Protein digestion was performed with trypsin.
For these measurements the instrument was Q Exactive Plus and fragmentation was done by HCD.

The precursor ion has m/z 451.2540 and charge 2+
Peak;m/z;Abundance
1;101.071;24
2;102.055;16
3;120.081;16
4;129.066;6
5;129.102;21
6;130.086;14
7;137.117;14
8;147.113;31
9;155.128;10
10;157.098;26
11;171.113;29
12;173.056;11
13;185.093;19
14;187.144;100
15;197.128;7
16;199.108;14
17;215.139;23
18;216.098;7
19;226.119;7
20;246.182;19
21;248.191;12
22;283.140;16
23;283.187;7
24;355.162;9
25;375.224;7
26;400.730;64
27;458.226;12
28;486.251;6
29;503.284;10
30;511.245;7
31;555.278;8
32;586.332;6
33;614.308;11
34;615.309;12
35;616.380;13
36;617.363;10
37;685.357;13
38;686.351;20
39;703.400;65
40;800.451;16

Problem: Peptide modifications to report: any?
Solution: No modification to report.

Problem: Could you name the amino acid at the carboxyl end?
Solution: That is lysine (K).

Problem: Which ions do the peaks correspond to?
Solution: immonium Q (101.071), immonium E (102.055), y1-H2O (129.102), y1-NH3 (130.086), y1 (147.113), a2 (171.113), b2 (199.108), y2 (246.182), y3 (375.224), y7 2+ (400.730), int. SLQE (458.226), y4-NH3 (486.251), y4 (503.284), int. PSLQE (555.278), y6 (703.400), y7 (800.451)

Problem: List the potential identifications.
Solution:
1. TPSLQEVK (prob. 99%)

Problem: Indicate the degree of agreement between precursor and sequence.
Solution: By calculation the m/z is 451.2531, which means an error of +2.0 ppm.

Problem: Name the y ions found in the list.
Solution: y1, y2, y3, y4, y6 and y7.

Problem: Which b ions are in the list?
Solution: b2.

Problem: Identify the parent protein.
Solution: Tastin (TROAP, Q12815), residues 424 to 431.